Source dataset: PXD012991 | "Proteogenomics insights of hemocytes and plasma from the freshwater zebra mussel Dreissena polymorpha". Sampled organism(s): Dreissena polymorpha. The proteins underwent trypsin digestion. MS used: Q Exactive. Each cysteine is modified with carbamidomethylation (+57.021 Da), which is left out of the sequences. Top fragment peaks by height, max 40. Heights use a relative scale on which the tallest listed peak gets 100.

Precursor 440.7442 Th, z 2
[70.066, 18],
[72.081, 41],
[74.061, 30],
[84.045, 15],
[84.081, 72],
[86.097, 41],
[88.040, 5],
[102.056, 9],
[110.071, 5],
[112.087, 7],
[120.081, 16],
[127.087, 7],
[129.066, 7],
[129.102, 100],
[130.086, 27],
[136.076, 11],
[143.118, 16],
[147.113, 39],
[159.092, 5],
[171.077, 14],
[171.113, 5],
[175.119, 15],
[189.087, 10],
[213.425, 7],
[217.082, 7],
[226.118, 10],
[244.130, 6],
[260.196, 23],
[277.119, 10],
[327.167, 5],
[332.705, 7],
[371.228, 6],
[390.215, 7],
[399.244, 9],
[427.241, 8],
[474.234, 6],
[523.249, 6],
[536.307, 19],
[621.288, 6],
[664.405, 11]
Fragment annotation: 147.113 = y1 | 260.196 = y2 | 536.307 = y4 | 664.405 = y5 | 332.705 = y5 2+ | 390.215 = y6 2+ | 217.082 = b2 | 621.288 = b5 | 129.102 = y1-H2O | 130.086 = y1-NH3 | 371.228 = y3-H2O | 327.167 = b3-H2O | 474.234 = b4-H2O | 74.061 = a1 | 189.087 = a2 | 84.045 = imm. E-H2O | 84.081 = imm. K-NH3 | 86.097 = imm. L/I | 88.040 = imm. D | 102.056 = imm. E | 120.081 = imm. F
Interpretation: TDKFELK
Est. probability: 0.99
PTMs: none; Formula: C40H65N9O13; Matched intensity: 69%; Cleavages seen: 5 of 6; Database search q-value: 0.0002; From protein: Calnexin (DPMN_073449, A0A9D4HD71); Taxon: Dreissena polymorpha; Neutral mass: 879.474 Da